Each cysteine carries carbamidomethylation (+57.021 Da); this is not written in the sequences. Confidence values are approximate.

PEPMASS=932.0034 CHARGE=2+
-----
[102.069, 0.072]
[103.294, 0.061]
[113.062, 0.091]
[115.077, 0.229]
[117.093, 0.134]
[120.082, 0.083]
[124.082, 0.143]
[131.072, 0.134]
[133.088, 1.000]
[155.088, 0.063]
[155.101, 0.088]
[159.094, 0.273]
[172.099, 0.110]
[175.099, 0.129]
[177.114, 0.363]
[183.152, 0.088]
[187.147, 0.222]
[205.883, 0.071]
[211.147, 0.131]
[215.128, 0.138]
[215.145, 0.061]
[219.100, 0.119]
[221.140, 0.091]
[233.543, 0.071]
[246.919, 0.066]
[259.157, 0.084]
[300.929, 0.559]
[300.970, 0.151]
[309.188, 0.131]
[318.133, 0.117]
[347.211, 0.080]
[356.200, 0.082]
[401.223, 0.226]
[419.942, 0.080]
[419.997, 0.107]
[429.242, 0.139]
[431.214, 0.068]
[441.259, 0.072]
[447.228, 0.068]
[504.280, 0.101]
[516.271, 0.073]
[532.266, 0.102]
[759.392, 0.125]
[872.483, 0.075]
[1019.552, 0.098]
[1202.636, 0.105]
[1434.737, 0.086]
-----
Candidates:
  TIWMLQAFLDKSPLAE [99%]
Elemental formula: C87H135N19O24S | Error: +14.7 ppm | Share of listed intensity explained: 25% | Bonds covered: 8 of 15 | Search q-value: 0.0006 | Measured neutral mass: 1861.992 Da
Explained peaks: y2 219.100 | y4 429.242 | y5 516.271 | y7 759.392 | y8 872.483 | y9 1019.552 | b3 401.223 | b4 532.266 | a2 187.147 | internal IWM 431.214 | internal AFLD 447.228 | imm(F) 120.082 | imm(W) 159.094

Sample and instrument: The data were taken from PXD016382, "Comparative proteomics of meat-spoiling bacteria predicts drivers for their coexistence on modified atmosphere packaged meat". Experimental condition: material: bacterial cells; medium: meat simulation medium; time: exponential growth phase. The enzyme used for digestion was trypsin. The peptide ions were fragmented by HCD; the mass spectrometer was Q Exactive HF-X.